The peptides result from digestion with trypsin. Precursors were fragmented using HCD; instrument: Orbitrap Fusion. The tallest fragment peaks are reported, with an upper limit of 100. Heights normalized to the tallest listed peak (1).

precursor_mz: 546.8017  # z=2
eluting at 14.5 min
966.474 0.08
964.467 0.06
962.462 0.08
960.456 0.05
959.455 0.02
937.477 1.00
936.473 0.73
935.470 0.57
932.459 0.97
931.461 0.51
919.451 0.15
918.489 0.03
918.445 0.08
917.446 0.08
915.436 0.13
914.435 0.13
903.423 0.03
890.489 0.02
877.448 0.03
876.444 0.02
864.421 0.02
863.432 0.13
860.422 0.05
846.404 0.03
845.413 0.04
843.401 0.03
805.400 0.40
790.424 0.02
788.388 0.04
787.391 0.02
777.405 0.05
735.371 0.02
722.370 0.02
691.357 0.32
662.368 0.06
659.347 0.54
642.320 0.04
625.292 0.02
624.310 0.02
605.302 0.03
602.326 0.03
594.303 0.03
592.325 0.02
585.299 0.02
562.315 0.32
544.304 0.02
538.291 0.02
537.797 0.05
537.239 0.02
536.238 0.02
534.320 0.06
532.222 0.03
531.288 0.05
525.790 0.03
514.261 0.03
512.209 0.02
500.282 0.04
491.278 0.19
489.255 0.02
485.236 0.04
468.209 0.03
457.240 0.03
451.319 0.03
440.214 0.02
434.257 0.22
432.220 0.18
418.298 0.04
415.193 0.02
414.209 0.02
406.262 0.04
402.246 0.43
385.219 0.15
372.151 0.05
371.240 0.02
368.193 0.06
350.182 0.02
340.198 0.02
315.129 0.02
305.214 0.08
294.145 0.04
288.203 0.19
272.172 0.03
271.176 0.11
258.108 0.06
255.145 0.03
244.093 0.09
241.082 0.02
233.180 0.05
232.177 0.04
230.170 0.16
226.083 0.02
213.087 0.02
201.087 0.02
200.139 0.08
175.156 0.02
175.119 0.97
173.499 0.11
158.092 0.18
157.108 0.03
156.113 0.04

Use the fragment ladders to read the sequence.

The precursor sits at m/z 546.8017 with charge 2+, so the neutral mass is 1091.589 Da.

y ladder (C-terminus first), start = water + proton (19.018):
y1 175.119: +156.101 = R
y2 288.203: +113.084 = L/I
y3 402.246: +114.043 = N
y4 531.288: +129.042 = E
y5 602.326: +71.038 = A
y6 659.347: +57.021 = G
Last y ion to MH+: 433.25 = E with the terminal +304.21

Stepping through the b ions from the N-terminus, beginning from a proton (1.007):
b1 434.257: +433.250 = E with the terminal +304.21
b2 491.278: +57.021 = G
b3 562.315: +71.037 = A
b4 691.357: +129.042 = E
b5 805.400: +114.043 = N
b6 918.489: +113.089 = L/I
Beyond the last b ion, up to the whole peptide (MH+, less water): 156.10 = R

Matched to [+304.2071]-EGAENLR, 1091.590 Da calc. These steps cannot tell L from I.

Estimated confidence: 0.99
Annotation: y1-H2O = 157.108, y1-NH3 = 158.092, y1 = 175.119, int GAE = 258.108, y2-NH3 = 271.176, y2 = 288.203, tag ion = 305.214, int AEN = 315.129, int GAEN = 372.151, y3-NH3 = 385.219, y3 = 402.246, a1 = 406.262, b1 = 434.257, b2 = 491.278, y4-NH3 = 514.261, y4 = 531.288, a3 = 534.320, p-H2O²⁺ = 537.797, p-NH3²⁺ = 538.291, b3-H2O = 544.304, b3 = 562.315, y5-NH3 = 585.299, y5 = 602.326, y6-NH3 = 642.320, y6 = 659.347, b4 = 691.357, a5 = 777.405, b5-H2O = 787.391, b5 = 805.400, a6 = 890.489, b6 = 918.489